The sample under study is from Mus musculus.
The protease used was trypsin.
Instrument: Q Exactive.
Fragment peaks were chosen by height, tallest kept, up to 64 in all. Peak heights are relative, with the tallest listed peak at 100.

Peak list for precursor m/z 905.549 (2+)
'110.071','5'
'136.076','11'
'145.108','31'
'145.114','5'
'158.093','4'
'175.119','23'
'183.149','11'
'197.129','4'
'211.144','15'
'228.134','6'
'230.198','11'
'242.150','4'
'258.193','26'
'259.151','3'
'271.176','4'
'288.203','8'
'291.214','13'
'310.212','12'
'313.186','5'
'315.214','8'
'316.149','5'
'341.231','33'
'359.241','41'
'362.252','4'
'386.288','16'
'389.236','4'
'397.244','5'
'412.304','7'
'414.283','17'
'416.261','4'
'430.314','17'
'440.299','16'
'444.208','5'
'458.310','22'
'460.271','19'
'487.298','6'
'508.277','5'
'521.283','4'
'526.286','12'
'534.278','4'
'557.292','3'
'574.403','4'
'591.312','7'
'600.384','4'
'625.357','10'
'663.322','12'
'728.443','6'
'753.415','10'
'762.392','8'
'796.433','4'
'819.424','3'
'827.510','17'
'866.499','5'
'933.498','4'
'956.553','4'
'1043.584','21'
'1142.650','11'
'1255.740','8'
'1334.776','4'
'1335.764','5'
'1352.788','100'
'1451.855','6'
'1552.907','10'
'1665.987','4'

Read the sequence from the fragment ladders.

The precursor's neutral mass is 1809.083 Da, given m/z 905.549 and charge 2+.

y ions: C-terminus first, starting mass water plus a proton (19.018):
y1 175.119: +156.101 = R
y2 288.203: +113.084 = L/I
y3 416.261: +128.058 = Q
y4 487.298: +71.037 = A
y5 600.384: +113.086 = L/I
y6 728.443: +128.059 = Q
y7 827.510: +99.067 = V
y8 956.553: +129.043 = E
y9 1043.584: +87.031 = S
y10 1142.650: +99.066 = V
y11 1255.740: +113.090 = L/I
y12 1352.788: +97.048 = P
y13 1451.855: +99.067 = V
y14 1552.907: +101.052 = T
From the final y ion to the whole peptide (MH+): 257.18 = L/I with the terminal +144.10

From a start of one proton (1.007), the b ions read from the N-terminal end:
b1 258.193: +257.186 = L/I with the terminal +144.10
b2 359.241: +101.048 = T
b3 458.310: +99.069 = V

The peptide matched here is [+144.1021]-ITVPLVSEVQIAQLR; its mass is calculated as 1809.085 Da. The ladders do not distinguish L from I.

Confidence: 0.99
Identified fragments: {"1352.79": "y12", "359.24": "b2", "341.23": "b2-H2O", "145.11": "whole tag", "258.19": "b1", "175.12": "y1", "458.31": "b3", "1043.58": "y9", "430.31": "a3", "827.51": "y7", "440.30": "b3-H2O", "211.14": "int PL", "310.21": "int VPL", "526.29": "int PLVSE", "183.15": "int PL-CO", "230.20": "a1", "1142.65": "y10", "1552.91": "y14", "625.36": "int PLVSEV", "288.20": "y2", "1255.74": "y11", "487.30": "y4", "1451.86": "y13", "228.13": "int VQ", "728.44": "y6", "316.15": "int VSE", "444.21": "int SEVQ", "1335.76": "y12-NH3", "397.24": "int PLVS", "313.19": "int QIA", "956.55": "y8", "416.26": "y3", "197.13": "int VP", "242.15": "int QI", "1334.78": "y12-H2O", "271.18": "y2-NH3", "158.09": "y1-NH3", "600.38": "y5"}